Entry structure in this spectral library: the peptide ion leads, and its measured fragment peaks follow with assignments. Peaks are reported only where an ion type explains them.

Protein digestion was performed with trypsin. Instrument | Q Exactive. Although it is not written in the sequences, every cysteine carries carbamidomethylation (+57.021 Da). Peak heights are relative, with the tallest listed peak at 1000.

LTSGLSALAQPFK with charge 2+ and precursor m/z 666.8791
120.0808: 217 imm. F
129.1026: 405 y1-H2O
130.0861: 63 y1-NH3
147.1130: 358 y1
187.1441: 486 a2
197.1284: 275 b2-H2O
215.1384: 401 b2
258.1442: 97 internal-SGL
284.1590: 88 b3-H2O
341.1821: 79 b4-H2O
359.1922: 76 b4
391.2345: 1000 y3
502.2687: 198 y4-NH3
519.2822: 78 y4
590.3293: 257 y5
703.4101: 226 y6
774.4474: 266 y7
861.4847: 663 y8
1031.5956: 98 y10
1118.6140: 396 y11
Chance of being right: 99%